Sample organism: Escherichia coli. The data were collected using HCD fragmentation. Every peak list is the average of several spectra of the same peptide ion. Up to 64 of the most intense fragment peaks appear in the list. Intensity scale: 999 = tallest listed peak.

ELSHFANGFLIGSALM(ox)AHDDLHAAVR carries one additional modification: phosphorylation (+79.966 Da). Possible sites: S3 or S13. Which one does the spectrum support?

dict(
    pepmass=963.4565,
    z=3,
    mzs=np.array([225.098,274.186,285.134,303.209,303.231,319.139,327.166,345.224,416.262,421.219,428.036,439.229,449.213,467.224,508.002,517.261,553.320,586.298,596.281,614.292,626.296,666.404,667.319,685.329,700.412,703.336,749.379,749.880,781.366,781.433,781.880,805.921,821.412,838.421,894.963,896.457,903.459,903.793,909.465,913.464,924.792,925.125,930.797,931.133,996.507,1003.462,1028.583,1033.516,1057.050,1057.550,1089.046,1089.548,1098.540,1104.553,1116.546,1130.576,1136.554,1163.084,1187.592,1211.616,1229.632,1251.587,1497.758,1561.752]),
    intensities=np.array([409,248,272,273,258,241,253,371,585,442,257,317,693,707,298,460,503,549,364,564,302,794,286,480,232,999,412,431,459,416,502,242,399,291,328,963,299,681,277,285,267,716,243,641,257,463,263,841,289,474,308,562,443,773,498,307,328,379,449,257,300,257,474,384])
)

When tested against b4 at 467.224, b5 at 614.292 and b10 at 1116.546, the placement at S13 holds and the placement at S3 does not. Result: site S13, ELSHFANGFLIGS(ph)ALM(ox)AHDDLHAAVR.

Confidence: firm
Annotated peaks:
896.46,y8
1033.52,y9
666.40,y6
1104.55,y10
467.22,b4
449.21,b4-H2O
931.13,precursor-H3PO4³⁺ isotope
416.26,y4
614.29,b5
1089.55,y21-H3PO4²⁺ isotope
586.30,a5
553.32,y5
1116.55,b10
685.33,b6
1003.46,b9
517.26,y9²⁺
781.37,b7-H2O
1187.59,y11-CH4SO
1098.54,b10-H2O
781.43,y7
225.10,SH internal
1561.75,y15-H3PO4
345.22,y3
596.28,b5-H2O
439.23,a4
1089.05,y21-H3PO4²⁺
626.30,y11²⁺
1229.63,b11
667.32,b6-H2O
285.13,HF internal
996.51,y19-H3PO4²⁺
1251.59,y11
274.19,y2
930.80,precursor-H3PO4³⁺
319.14,NGF internal